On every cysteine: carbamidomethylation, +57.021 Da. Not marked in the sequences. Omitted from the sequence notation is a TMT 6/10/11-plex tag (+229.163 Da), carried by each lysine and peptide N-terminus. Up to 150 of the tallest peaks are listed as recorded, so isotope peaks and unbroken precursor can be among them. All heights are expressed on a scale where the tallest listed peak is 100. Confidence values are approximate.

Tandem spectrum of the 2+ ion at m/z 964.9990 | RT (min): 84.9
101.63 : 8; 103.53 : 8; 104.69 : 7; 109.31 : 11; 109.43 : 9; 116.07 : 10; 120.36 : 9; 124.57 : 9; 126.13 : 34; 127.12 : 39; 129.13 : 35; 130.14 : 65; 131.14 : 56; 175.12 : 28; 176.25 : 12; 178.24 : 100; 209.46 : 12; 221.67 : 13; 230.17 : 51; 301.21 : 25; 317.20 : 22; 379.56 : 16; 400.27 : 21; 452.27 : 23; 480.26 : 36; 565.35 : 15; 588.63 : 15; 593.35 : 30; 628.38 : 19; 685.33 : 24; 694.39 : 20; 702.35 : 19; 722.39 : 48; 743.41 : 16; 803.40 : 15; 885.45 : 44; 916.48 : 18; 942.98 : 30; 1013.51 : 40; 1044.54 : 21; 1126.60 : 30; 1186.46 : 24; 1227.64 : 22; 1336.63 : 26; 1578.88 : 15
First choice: SYIEYQLTPTNTNR (confidence 99%)
Bond coverage: 9 of 13
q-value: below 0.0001
Source protein: Sorting nexin (SNX9, A0ABI7XMS9)
Location: 314-327
Protein's organism: Felis catus
Stretches of unproven order: P9-N13
Fragment annotation:
130.14 → tag reporter
131.14 → tag reporter
230.17 → cleaved tag
722.39 → b4
885.45 → b5
1013.51 → b6
127.12 → tag reporter
480.26 → b2
129.13 → tag reporter
126.13 → tag reporter
1126.60 → b7
593.35 → b3
175.12 → y1
1336.63 → y11
685.33 → y6-17
452.27 → a2
317.20 → b1
1227.64 → b8
1044.54 → y9
694.39 → a4
702.35 → y6
916.48 → y8
565.35 → a3
803.40 → y7

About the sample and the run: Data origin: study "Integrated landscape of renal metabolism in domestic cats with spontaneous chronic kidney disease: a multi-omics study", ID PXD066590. Source organism: Felis catus. The sample: material: kidney cortex. Digest: trypsin. The experiment used Orbitrap Fusion Lumos as its mass spectrometer.